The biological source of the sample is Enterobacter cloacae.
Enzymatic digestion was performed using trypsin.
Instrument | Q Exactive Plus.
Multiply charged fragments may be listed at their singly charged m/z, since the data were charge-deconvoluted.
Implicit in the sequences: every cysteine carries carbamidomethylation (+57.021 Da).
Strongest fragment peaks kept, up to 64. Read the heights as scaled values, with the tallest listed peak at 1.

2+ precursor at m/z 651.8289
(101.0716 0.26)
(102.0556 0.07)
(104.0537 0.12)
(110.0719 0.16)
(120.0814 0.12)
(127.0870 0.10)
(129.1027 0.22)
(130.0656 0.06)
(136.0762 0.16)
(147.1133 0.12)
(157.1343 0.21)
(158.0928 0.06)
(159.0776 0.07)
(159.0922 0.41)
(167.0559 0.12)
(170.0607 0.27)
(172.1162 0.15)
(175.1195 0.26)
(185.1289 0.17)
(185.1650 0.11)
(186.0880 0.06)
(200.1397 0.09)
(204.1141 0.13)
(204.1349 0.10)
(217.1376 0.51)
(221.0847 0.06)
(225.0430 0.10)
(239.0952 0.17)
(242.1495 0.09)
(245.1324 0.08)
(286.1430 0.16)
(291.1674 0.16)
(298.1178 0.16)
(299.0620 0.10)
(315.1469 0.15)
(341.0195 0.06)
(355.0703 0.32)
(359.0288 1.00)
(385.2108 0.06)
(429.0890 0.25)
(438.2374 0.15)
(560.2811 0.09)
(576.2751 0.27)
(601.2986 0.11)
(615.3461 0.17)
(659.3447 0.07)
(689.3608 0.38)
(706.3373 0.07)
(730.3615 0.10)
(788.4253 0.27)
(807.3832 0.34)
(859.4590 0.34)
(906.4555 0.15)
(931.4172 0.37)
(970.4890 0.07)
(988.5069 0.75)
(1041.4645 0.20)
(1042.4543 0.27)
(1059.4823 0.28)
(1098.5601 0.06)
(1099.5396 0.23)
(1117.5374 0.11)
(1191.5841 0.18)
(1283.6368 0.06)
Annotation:
y1	175.1195
y5	576.2751
y6	689.3608
y7	788.4253
y8	859.4590
y9	988.5069
b2	315.1469
y1-NH3	158.0928
y9-H2O	970.4890
y10-H2O	1098.5601
y10-NH3	1099.5396
b2-NH3	298.1178
Q immonium	101.0716
E immonium	102.0556
W immonium	159.0922
ID: WQEAVISANER
Confidence in the match: good, 90%
Next best: none close
Molecular formula: C56H87N17O19; Calculated monoisotopic mass: 1301.6364 Da; Error: +5.2 ppm; Intensity explained: 31%; Bonds covered: 6 of 10; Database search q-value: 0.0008; Precursor neutral mass: 1301.643 Da; Order taken from the database: W1-Q2, S7-E10